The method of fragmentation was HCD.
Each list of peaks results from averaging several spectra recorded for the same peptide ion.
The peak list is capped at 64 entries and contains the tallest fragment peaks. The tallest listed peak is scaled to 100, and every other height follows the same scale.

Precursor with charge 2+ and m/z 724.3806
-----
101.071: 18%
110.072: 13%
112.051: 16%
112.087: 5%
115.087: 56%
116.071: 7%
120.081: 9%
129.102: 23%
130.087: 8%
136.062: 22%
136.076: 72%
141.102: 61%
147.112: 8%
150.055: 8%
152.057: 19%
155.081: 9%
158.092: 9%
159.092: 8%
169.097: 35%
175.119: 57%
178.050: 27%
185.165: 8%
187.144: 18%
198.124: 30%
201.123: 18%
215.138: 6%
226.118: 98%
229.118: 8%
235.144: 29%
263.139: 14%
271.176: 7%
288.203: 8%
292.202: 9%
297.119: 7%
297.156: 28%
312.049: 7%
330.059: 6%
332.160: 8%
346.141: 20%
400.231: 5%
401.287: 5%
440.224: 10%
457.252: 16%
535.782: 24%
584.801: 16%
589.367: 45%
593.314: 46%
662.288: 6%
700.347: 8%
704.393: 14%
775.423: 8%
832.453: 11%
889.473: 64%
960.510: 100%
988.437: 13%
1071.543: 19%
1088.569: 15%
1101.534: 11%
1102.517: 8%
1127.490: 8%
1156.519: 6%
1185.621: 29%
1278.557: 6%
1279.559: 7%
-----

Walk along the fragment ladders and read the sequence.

A precursor at m/z 724.3806 with charge 2+ means a neutral mass of 1446.747 Da.

y ladder, read from the C-terminal end, beginning with water plus a proton (19.018):
y1 175.119: +156.101 = R
y2 288.203: +113.084 = L/I
y3 401.287: +113.084 = L/I
y5 589.367: +188.080 = a gap that may be G + M, or S + T (this step gives no order)
y6 704.393: +115.026 = D
y7 775.423: +71.030 = A
y8 832.453: +57.030 = G
y9 889.473: +57.020 = G
y10 960.510: +71.037 = A
y11 1088.569: +128.059 = Q
y12 1185.621: +97.052 = P
Difference between MH+ and the last y ion: 262.13 = a gap that may be V + Y (this step gives no order)

These singly charged ions give only part of the sequence: <gap 262.13>PQAGGAD<gap 188.080>LLR. L stands for leucine or isoleucine, which have the same mass.

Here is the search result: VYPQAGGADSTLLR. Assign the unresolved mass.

The gap of 262.13 is VY, calculated 262.132.
The gap of 188.080 is ST, calculated 188.080.
Whole peptide: calculated 1446.747 Da, measured 1446.747.

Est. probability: 99%
What each peak is: 101.07 is imm(Q) | 112.09 is imm(R-NH3) | 136.08 is imm(Y) | 158.09 is y1-NH3 | 175.12 is y1 | 187.14 is internal-TL-CO | 198.12 is internal-PQ-CO | 215.14 is internal-TL | 226.12 is internal-PQ | 235.14 is a2 | 263.14 is b2 | 271.18 is y2-NH3 | 288.20 is y2 | 297.16 is internal-PQA | 401.29 is y3 | 535.78 is y11-H2O++ | 584.80 is y12-NH3++ | 589.37 is y5 | 593.31 is y12++ | 704.39 is y6 | 775.42 is y7 | 832.45 is y8 | 889.47 is y9 | 960.51 is y10 | 1071.54 is y11-NH3 | 1088.57 is y11 | 1185.62 is y12